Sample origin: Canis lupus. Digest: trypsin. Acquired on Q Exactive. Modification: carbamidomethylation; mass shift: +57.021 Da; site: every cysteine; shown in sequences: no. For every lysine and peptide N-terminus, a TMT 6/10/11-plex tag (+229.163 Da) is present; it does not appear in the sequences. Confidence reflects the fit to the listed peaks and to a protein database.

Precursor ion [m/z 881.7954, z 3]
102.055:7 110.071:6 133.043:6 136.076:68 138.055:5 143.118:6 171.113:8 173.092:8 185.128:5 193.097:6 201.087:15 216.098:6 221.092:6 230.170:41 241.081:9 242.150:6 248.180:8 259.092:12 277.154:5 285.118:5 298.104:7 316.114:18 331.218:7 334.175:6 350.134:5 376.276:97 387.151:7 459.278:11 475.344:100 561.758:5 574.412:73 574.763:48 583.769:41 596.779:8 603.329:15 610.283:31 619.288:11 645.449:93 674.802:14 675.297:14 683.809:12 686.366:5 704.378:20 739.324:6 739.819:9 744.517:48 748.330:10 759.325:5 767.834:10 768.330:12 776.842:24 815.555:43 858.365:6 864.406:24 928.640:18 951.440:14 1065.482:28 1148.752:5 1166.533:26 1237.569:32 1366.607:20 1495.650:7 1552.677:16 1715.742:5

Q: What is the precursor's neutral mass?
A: 2642.364 Da [(m/z − 1.00728) × 3].

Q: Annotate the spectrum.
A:
y1+ +K 376.276
y2+ +V 475.344
y3+ +V 574.412
y4+ +A 645.449
y5+ +V 744.517
y6+ +A 815.555
y7+ +L 928.640
b1+ +T 331.218
b2+ +Q 459.278
b4+ +GS 603.329
b5+ +T 704.378
b6+ +C 864.406
b7+ +S 951.440
b8+ +N 1065.482
b9+ +T 1166.533
b10+ +A 1237.569
b11+ +E 1366.607
b12+ +E 1495.650
b13+ +G 1552.677
b14+ +Y 1715.742
b5-H2O+ 686.366
AV-CO internal 143.118
AV internal 171.113
TA internal 173.092
LA internal 185.128
GY-CO internal 193.097
AE internal 201.087
NT internal 216.098
GY internal 221.092
EE-H2O internal 241.081
AVA internal 242.150
EE internal 259.092
YL internal 277.154
EEG-H2O internal 298.104
EEG internal 316.114
GYL internal 334.175
EGY internal 350.134
AEEG internal 387.151
immonium E 102.055
immonium C(cam) 133.043
immonium Y 136.076
cleaved tag 230.170

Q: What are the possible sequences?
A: TQGSTCSNTAEEGYLAVAVVK
Confidence in the match: 0.99
Runners-up: none